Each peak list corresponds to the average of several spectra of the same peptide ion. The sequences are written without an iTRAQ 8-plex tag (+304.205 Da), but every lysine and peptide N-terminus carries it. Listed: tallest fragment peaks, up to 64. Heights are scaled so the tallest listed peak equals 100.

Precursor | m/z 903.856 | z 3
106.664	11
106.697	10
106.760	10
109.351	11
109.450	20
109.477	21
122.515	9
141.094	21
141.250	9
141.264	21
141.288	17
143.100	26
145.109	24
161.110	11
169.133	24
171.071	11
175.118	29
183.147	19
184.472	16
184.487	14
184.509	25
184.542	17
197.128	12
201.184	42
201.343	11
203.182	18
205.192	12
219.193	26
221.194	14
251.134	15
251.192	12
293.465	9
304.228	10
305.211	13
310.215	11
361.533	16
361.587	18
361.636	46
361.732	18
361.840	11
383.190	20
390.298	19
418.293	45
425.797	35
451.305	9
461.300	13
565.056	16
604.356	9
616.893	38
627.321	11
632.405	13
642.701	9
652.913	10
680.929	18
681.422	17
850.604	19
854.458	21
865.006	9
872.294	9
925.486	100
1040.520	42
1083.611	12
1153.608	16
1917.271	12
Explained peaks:
175.118  y1
627.321  y5
854.458  y8
925.486  y9
1040.520  y10
1153.608  y11
418.293  b1
850.604  b2
425.797  b2^2+
616.893  b6^2+
680.929  b8^2+
390.298  a1
310.215  internal PVI
383.190  internal PIGD
305.211  whole tag
681.422  b8^2+ isotope
Peptide call: LKPIGDAGPVIDAGGIFAYAR, 0.85; LKPLGDAGPVIDAGGIFAYAR, 0.10
The I/L forms fit the peaks equally well.
Modifications: only the fixed ones
Formula: C111[13C]14H201N31[15N]2O33
Matched intensity: 38%
Bond coverage: 10 of 20

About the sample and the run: The biological source of the sample is Arabidopsis thaliana. Which fragmentation method? HCD.